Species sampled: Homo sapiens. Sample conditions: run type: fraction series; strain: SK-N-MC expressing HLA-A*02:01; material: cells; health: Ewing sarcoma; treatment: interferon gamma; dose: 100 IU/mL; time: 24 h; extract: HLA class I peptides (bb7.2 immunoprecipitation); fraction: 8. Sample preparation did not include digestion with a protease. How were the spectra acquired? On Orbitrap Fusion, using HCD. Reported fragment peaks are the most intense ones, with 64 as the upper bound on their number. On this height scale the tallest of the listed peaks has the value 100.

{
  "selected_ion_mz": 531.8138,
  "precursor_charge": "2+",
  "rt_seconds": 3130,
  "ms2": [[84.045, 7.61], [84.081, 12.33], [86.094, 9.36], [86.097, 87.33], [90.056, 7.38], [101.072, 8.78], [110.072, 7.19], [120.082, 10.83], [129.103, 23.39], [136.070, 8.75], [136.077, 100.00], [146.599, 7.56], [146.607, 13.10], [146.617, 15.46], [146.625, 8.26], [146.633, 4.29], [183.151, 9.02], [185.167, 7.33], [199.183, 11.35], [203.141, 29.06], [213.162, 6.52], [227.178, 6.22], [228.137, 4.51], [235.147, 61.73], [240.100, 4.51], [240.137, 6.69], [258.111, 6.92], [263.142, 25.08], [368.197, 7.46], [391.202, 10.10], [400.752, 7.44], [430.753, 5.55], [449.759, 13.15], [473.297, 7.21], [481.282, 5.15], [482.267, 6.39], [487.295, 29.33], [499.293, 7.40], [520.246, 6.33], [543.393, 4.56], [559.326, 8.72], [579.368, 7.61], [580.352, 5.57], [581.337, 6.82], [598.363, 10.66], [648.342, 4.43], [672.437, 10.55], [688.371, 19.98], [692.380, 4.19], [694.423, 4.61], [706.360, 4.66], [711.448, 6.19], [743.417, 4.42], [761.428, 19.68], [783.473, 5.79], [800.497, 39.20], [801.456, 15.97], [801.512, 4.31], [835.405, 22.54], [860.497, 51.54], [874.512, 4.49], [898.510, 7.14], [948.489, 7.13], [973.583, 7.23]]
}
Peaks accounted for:
| m/z | ion |
|---|---|
| 90.056 | y_1+ +A |
| 203.141 | y_2+ +L |
| 543.393 | y_5+ +KIV |
| 672.437 | y_6+ +E |
| 800.497 | y_7+ +Q |
| 400.752 | y_7++ |
| 263.142 | b_2+ +YV |
| 391.202 | b_3+ +Q |
| 520.246 | b_4+ +E |
| 648.342 | b_5+ +K |
| 761.428 | b_6+ +I |
| 860.497 | b_7+ +V |
| 430.753 | b_7++ |
| 973.583 | b_8+ +L |
| 487.295 | b_8++ |
| 783.473 | y_7-NH3+ |
| 743.417 | b_6-H2O+ |
| 235.147 | a_2+ |
| 185.167 | int IV-CO |
| 213.162 | int IV |
| 228.137 | int VQ |
| 240.100 | int QE-H2O |
| 258.111 | int QE |
| 499.293 | int QEKI |
| 84.045 | immonium E-H2O |
| 84.081 | immonium K-NH3 |
| 86.097 | immonium L/I |
| 101.072 | immonium Q |
| 136.077 | immonium Y |
Call: YVQEKIVLA - 99%
Modifications: none; Molecular formula: C50H83N11O14; Calculated monoisotopic mass: 1061.6121 Da; Mass error: +0.9 ppm; Share of listed intensity explained: 64%; Cleavages seen: 7 of 8; Taxon: Homo sapiens; Order taken from the database: Y1-V2